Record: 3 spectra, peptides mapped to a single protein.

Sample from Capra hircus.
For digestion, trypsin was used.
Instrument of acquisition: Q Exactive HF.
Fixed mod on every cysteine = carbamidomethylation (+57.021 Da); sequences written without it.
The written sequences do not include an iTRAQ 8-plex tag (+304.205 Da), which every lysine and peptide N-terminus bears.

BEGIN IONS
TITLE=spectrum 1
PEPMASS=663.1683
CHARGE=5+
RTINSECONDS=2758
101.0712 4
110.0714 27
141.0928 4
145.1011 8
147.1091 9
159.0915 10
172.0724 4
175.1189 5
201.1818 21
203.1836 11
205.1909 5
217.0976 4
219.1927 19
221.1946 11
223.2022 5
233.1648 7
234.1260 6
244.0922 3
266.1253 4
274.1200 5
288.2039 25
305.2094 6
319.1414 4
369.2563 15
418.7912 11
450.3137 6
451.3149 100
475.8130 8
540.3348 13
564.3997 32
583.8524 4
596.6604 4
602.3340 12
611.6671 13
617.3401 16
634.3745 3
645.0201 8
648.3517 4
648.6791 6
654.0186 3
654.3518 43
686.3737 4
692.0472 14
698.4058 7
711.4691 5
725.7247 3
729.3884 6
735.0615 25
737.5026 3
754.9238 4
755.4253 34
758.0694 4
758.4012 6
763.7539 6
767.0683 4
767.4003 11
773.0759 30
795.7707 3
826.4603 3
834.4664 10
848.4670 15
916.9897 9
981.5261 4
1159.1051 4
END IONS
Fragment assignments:
y1 +K	451.3149
y2 +I	564.3997
y3 +F	711.4691
b1 +K	737.5026
b1++	369.2563
b2++ +V	418.7912
b3++ +N	475.8130
b4++ +E	540.3348
b5++ +S	583.8524
b6++ +T	634.3745
b7++ +Q	698.4058
b8++ +N	755.4253
b9++ +W	848.4670
b10++ +H	916.9897
b10+++	611.6671
b11+++ +Q	654.3518
b12+++ +L	692.0472
b13+++ +E	735.0615
b14++ +N	1159.1051
b14+++	773.0759
internal GN	172.0724
internal NE	244.0922
internal HQ	266.1253
internal GNF	319.1414
imm. Q	101.0712
imm. H	110.0714
imm. W	159.0915
tag ion	305.2094
Top hit: KVNESTQNWHQLENIGNFIK, probability 0.99

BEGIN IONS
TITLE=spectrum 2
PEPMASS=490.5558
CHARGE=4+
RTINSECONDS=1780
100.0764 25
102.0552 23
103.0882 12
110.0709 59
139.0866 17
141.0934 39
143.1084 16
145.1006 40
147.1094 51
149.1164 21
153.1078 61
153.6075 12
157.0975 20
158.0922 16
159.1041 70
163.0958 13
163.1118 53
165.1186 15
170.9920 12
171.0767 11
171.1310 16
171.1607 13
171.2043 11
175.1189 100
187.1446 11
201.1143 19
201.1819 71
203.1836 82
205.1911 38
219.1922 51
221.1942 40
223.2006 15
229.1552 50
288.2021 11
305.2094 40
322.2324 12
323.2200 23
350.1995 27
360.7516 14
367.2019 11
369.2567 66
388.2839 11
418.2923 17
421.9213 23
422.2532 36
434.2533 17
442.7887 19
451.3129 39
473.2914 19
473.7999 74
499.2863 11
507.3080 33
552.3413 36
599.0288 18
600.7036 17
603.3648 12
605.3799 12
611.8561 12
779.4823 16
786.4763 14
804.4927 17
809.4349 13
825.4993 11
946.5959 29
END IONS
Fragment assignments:
y1 +R	175.1189
y2 +L	288.2021
y3++ +K	360.7516
y5 +PE	946.5959
y5++	473.7999
y7++ +FE	611.8561
b1++ +K	369.2567
b2++ +F	442.7887
b3++ +E	507.3080
y1-NH3	158.0922
imm. E	102.0552
tag ion	305.2094
Top hit: KFEPEKLR, probability 0.99

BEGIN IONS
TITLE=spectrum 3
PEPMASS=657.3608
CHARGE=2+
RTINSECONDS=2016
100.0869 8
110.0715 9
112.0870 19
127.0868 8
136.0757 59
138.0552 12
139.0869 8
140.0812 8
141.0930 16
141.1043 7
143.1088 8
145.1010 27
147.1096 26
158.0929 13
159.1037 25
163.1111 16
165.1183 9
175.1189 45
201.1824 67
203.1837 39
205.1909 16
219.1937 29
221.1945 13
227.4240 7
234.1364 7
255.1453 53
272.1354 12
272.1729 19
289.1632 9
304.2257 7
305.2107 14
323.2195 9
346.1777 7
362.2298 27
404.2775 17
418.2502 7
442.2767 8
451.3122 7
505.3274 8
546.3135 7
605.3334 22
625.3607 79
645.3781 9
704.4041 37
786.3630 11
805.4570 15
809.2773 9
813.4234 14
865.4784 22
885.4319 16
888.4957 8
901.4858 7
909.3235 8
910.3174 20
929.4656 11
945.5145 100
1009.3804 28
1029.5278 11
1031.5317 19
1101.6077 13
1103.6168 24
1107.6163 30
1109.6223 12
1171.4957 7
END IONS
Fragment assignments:
y1 +R	175.1189
y2 +P	272.1729
y4 +GL	442.2767
y5 +Y	605.3334
y6 +V	704.4041
y7 +T	805.4570
b1 +G	362.2298
b6	929.4656
y1-NH3	158.0929
y2-NH3	255.1453
y8-CH4SO	888.4957
b3-CH4SO	546.3135
precursor-CH4SO++	625.3607
imm. R-NH3	112.0870
imm. Y	136.0757
tag ion	305.2107
Top hit: GM(+15.99)TVYGLPR, probability 0.99

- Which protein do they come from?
  Calponin (CNN1, A0A8C2R1S3).

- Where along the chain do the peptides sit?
  KVNESTQNWHQLENIGNFIK (181-200), KFEPEKLR (258-265), GMTVYGLPR (364-372).

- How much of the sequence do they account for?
  The peptides include 37 of the 404 residues of the protein (9%).